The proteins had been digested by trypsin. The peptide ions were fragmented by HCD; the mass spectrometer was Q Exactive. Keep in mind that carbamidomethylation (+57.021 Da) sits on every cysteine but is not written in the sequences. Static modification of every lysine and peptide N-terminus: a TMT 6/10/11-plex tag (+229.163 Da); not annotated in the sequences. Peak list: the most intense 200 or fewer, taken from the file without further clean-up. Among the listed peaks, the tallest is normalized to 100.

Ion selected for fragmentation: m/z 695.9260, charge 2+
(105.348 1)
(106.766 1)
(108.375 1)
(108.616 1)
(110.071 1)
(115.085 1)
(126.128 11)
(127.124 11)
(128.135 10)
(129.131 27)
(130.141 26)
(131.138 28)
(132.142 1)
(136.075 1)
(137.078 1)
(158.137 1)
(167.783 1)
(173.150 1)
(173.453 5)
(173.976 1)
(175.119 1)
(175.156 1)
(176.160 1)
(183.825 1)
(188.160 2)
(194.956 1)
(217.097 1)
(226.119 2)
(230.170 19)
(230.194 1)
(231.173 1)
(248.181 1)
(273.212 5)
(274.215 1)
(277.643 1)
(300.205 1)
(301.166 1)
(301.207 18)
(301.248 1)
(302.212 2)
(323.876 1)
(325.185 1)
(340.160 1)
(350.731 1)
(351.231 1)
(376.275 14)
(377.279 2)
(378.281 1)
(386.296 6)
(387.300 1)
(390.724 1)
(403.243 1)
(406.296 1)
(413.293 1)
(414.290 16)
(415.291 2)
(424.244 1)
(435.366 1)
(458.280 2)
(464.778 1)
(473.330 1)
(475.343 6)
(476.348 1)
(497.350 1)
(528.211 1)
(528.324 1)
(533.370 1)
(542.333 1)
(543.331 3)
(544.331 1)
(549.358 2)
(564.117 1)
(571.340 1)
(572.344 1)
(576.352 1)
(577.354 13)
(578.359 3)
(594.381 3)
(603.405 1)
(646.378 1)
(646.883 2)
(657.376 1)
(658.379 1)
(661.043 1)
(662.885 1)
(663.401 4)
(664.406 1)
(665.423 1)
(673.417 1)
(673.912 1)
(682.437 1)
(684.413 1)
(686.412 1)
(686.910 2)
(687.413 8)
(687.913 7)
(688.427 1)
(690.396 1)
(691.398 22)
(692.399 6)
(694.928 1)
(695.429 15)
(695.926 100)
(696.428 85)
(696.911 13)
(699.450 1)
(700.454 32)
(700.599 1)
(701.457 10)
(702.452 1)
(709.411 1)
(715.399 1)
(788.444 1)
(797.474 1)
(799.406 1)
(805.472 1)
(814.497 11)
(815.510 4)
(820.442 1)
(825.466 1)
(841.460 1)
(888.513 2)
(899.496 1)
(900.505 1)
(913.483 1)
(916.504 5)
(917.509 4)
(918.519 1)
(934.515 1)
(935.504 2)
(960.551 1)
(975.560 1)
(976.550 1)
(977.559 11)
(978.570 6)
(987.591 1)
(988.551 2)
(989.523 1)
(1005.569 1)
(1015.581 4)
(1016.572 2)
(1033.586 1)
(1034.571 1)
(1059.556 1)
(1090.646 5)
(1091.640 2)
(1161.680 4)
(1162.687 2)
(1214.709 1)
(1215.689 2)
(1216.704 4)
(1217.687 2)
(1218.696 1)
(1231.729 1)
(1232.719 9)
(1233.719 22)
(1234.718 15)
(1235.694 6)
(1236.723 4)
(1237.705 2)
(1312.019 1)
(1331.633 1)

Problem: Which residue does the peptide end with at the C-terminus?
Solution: K, lysine.

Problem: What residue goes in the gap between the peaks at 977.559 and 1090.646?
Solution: The gap equals 113.087 and corresponds to leucine or isoleucine (L/I), which has a residue mass of 113.084.

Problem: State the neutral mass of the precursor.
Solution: 1389.837 Da, found by subtracting 1.00728 from the m/z and multiplying the difference by 2.

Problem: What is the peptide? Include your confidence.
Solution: AIYNPQVK
Conf.: firm, 99%

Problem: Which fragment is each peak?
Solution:
p++: 695.926
p++ isotope: 696.428
y4: 700.454
reporter: 131.138
reporter: 129.131
reporter: 130.141
b4: 691.398
tag ion: 230.170
b1: 301.207
b2: 414.290
y1: 376.275
b3: 577.354
reporter: 126.128
reporter: 127.124
y5: 814.497
y6: 977.559
reporter: 128.135
y4 isotope: 701.457
p-NH3++: 687.413
p-NH3++ isotope: 687.913
y2: 475.343
b4 isotope: 692.399
a2: 386.296
y6 isotope: 978.570
a1: 273.212
y7: 1090.646
b6: 916.504
b7: 1015.581
a4: 663.401
b6 isotope: 917.509
b3 isotope: 578.359
y7 isotope: 1091.640
a3: 549.358
b2 isotope: 415.291
int. PQ: 226.119
b1 isotope: 302.212
y1 isotope: 377.279
a6: 888.513
y3: 603.405
tag ion isotope: 231.173
immonium Y: 136.075
int. PQV: 325.185
a4 isotope: 664.406
y5-NH3: 797.474
b6 2nd isotope: 918.519
reporter isotope: 132.142
a2 isotope: 387.300
b5: 788.444
y2 isotope: 476.348
a1 isotope: 274.215
y4++: 350.731
int. NPQ: 340.160
y1 2nd isotope: 378.281

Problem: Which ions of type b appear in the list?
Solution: b1, b2, b3, b4, b5, b6 and b7.

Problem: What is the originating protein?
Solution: Soluble inorganic pyrophosphatase 6, chloroplastic (PPA6, Q9LXC9), residues 59 to 66; number of other genes with the same peptide: 1.

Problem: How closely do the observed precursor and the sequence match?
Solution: The calculated m/z equals 695.9266; accordingly, the error equals -0.8 ppm.

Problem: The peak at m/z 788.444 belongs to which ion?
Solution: At m/z 788.444 the ion is b5, which denotes the first 5 residues (AIYNP), charge 1+.